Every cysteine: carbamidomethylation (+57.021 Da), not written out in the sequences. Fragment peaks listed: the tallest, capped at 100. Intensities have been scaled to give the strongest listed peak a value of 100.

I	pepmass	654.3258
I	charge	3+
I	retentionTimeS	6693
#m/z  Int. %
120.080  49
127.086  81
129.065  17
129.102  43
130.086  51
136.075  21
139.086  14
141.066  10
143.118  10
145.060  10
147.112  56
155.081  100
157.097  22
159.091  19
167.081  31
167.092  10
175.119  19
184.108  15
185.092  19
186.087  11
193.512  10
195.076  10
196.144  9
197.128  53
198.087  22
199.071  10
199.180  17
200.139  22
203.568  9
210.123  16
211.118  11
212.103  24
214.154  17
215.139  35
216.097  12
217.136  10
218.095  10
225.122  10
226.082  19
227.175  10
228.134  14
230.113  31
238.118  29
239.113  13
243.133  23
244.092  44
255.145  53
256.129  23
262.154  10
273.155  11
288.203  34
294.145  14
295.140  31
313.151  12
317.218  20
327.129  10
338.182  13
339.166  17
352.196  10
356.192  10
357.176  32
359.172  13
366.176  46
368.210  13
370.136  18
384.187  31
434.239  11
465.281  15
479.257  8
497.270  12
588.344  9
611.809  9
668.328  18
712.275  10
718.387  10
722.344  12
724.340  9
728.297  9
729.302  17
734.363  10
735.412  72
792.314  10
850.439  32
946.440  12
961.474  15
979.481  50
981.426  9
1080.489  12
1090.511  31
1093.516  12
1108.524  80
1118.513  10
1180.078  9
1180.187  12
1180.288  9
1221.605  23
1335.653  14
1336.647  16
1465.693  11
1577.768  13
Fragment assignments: [(147.112, "y_1 +K"), (317.218, "y_3 +GL"), (588.344, "y_5 +RD"), (735.412, "y_6 +F"), (368.210, "y_6^2"), (850.439, "y_7 +D"), (979.481, "y_8 +E"), (1108.524, "y_9 +E"), (1221.605, "y_10 +I"), (1335.653, "y_11 +N"), (668.328, "y_11^2"), (1577.768, "y_13 +IE"), (155.081, "b_2 +(+26)-AG"), (256.129, "b_3 +T"), (384.187, "b_4 +Q"), (497.270, "b_5 +I"), (129.102, "y_1-H2O"), (130.086, "y_1-NH3"), (718.387, "y_6-NH3"), (961.474, "y_8-H2O"), (1090.511, "y_9-H2O"), (724.340, "y_12-NH3^2"), (238.118, "b_3-H2O"), (366.176, "b_4-H2O"), (479.257, "b_5-H2O"), (722.344, "b_7-H2O"), (1093.516, "b_10-H2O"), (127.086, "a_2"), (228.134, "a_3"), (356.192, "a_4"), (212.103, "int TQ-H2O"), (215.139, "int IE-CO"), (216.097, "int EN-CO"), (225.122, "int IE-H2O"), (226.082, "int EN-H2O"), (230.113, "int TQ"), (243.133, "int IE"), (244.092, "int EN"), (339.166, "int IEN-H2O"), (357.176, "int IEN"), (120.080, "immonium F"), (1336.647, "y_11 13C")]
Putative IDs: {"(+26)-AGTQIENIEEDFRDGLK": "very likely"}
Modified residues: an acetaldehyde adduct on the N-terminus
Mass error: +0.9 ppm
Share of listed intensity explained: 59%
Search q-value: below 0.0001
Protein: Alpha-actinin-1 (ACTN1, P12814)
Protein's organism: Homo sapiens
Order taken from the database: A1-G2, R13-D14, G15-L16

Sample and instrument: The specimen is from Homo sapiens. Sample conditions: strain: OCI-AML5; material: cells. The protease used was trypsin. Instrument and fragmentation method: Q Exactive HF, HCD.